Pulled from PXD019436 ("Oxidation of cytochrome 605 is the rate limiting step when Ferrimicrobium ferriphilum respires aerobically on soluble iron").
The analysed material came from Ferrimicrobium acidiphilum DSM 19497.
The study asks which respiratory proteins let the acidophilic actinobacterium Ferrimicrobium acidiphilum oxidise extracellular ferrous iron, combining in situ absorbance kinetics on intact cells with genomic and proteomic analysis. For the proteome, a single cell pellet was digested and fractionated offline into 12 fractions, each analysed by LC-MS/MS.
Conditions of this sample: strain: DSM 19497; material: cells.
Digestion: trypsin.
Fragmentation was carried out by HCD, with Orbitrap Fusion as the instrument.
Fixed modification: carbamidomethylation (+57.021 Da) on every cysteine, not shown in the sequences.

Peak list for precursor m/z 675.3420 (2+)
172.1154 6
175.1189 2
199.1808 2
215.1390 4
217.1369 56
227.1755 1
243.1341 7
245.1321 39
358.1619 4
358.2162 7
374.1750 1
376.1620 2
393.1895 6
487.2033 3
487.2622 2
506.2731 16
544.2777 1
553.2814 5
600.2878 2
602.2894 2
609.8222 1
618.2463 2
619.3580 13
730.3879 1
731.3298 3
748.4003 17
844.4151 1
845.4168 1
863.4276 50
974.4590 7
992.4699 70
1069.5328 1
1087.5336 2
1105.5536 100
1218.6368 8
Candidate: MIIEDEILW(diox)R
Estimated confidence: strong, 90%
Theoretical neutral mass: 1348.6697 Da; Intensity explained: 97%; Cleavages seen: 9 of 9; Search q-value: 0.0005; From protein: DNA-directed RNA polymerase subunit beta' (rpoC, A0A0D8FX28); Protein's organism: Ferrimicrobium acidiphilum; Residues whose order the peaks leave open: none
Assignments: y(1)+ = 175.1189, internal-II-CO = 199.1808, internal-IE-CO = 215.1390, a(2)+ = 217.1369, internal-II = 227.1755, internal-IE = 243.1341, b(2)+ = 245.1321, internal-IED = 358.1619, b(3)+ = 358.2162, y(2)-NH3+ = 376.1620, y(2)+ = 393.1895, internal-IEDE = 487.2033, b(4)+ = 487.2622, y(3)+ = 506.2731, y(8)-H2O++ = 544.2777, y(8)++ = 553.2814, b(5)+ = 602.2894, y(9)++ = 609.8222, y(4)+ = 619.3580, y(5)-H2O+ = 730.3879, b(6)+ = 731.3298, y(5)+ = 748.4003, b(7)+ = 844.4151, y(6)-H2O+ = 845.4168, y(6)+ = 863.4276, y(7)-H2O+ = 974.4590, y(7)+ = 992.4699, y(8)+ = 1105.5536, y(9)+ = 1218.6368